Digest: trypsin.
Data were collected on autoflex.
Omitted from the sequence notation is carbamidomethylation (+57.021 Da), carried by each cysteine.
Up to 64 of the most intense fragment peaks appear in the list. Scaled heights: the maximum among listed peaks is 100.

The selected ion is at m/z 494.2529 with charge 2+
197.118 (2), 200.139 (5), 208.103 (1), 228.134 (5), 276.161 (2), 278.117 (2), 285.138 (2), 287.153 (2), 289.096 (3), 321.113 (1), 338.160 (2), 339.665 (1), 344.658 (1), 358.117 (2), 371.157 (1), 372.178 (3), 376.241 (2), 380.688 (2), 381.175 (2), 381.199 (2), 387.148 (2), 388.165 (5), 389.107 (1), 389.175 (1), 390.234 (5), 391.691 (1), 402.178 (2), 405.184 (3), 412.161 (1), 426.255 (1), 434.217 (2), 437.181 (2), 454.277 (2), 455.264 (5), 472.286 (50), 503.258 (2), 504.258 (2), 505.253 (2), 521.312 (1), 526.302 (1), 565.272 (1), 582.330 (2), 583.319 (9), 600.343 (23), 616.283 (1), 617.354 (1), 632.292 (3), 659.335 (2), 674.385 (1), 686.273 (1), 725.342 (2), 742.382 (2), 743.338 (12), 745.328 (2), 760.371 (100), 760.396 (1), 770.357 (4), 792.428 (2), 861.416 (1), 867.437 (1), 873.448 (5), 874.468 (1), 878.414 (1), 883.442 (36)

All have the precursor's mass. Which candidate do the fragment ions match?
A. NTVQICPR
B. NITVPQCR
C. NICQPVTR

The answer is C. Totals of matched b and y ions: 1 for A, 5 for B and 8 for C.

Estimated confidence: 0.95
What each peak is:
* 200.139 = a2
* 228.134 = b2
* 276.161 = y2
* 289.096 = CQ internal
* 372.178 = y6-NH3 2+
* 380.688 = y6 2+
* 388.165 = b3
* 402.178 = ICQ internal
* 454.277 = y4-H2O
* 455.264 = y4-NH3
* 472.286 = y4
* 582.330 = y5-H2O
* 583.319 = y5-NH3
* 600.343 = y5
* 743.338 = y6-NH3
* 760.371 = y6
* 873.448 = y7